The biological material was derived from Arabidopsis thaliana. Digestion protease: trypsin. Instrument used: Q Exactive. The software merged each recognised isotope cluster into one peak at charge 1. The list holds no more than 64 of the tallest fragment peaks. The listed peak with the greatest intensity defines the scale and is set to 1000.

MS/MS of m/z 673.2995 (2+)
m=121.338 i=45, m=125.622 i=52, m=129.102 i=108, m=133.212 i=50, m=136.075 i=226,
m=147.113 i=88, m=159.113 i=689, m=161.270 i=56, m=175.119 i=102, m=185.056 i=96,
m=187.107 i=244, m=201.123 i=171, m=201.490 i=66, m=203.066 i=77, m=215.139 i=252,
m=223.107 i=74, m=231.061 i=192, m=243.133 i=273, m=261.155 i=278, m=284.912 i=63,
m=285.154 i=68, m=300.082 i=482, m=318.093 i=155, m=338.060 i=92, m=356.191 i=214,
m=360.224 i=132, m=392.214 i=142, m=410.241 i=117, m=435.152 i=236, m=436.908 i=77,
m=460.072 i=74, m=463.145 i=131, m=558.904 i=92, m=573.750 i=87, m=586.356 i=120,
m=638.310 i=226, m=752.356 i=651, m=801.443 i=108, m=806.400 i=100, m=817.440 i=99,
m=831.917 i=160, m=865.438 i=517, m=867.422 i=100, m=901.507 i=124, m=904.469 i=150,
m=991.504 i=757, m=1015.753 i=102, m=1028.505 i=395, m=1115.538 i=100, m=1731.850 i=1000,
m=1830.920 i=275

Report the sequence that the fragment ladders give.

For the precursor at m/z 673.2995 in charge state 2+, the neutral mass is 1344.584 Da.

y ladder (C-terminus first), start = water + proton (19.018):
y1 147.113: +128.095 = K
y2 261.155: +114.042 = N
y3 360.224: +99.069 = V
y5 638.310: +278.086 = a gap that may be D + Y, or M + M(+15.99) (this step gives no order)
y6 752.356: +114.046 = N
y7 865.438: +113.082 = L/I
y8 1028.505: +163.067 = Y
y9 1115.538: +87.033 = S
Intact peptide (MH+) less the final y ion: 230.05 = a gap consistent with D + D

b series, read from the N-terminus, starting from a proton (1.007):
b2 231.061: +230.054 = a gap consistent with D + D
b3 318.093: +87.032 = S

Result: [gap 230.054]SYLN[gap 278.086]VNK, incomplete where a mass is shown. Mass does not tell L from I, so L stands for either.

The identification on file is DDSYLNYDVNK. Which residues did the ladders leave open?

Gap 230.054 -> DD (230.054)
Gap 278.086 -> YD (278.090)
Whole peptide: calculated 1344.583 Da, measured 1344.584.

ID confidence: 0.99
Annotation: {"129.102": "y(1)-18", "136.075": "Imm-Y", "147.113": "y(1)", "203.066": "a(2)", "231.061": "b(2)", "261.155": "y(2)", "300.082": "b(3)-18", "318.093": "b(3)", "360.224": "y(3)", "463.145": "b(4)-18", "638.310": "y(5)", "752.356": "y(6)", "865.438": "y(7)", "1028.505": "y(8)", "1115.538": "y(9)"}